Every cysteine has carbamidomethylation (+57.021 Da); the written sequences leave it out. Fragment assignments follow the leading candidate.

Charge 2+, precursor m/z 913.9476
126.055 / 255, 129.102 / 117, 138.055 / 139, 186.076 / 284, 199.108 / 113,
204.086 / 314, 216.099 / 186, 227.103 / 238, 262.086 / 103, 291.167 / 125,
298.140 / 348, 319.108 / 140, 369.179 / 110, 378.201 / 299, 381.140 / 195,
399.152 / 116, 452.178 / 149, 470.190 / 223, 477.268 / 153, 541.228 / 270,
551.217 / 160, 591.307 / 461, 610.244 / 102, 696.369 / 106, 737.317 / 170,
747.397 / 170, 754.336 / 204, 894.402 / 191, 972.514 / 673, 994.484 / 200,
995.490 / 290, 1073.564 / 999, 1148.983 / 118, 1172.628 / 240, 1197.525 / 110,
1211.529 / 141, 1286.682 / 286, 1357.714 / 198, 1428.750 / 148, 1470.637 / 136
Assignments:
1073.564: y12
972.514: y11
591.307: y6
298.140: PEA internal
378.201: y4
1286.682: y14
541.228: b6
1172.628: y13
227.103: PE internal
470.190: b5
754.336: b8
1357.714: y15
381.140: b4-H2O
894.402: b10-H2O
737.317: b8-NH3
747.397: y8
477.268: y5
452.178: b5-H2O
1428.750: y16
291.167: y3
129.102: y1-H2O
399.152: b4
199.108: PE-CO internal
369.179: PEAA internal
Ranked matches: {"N[Deamidated]GPEAANVTGPAGVNVSGSK": 0.98}
Chemical formula: C75H123N23O30
Intensity explained: 69%
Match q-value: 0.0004
Residues whose order the peaks leave open: N1-E4, G10-A12, G13-V14, G18-K20

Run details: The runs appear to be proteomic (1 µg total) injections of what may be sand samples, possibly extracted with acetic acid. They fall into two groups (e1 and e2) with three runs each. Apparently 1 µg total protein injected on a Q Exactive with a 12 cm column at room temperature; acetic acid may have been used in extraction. The sample was digested using trypsin. Ions fragmented via HCD.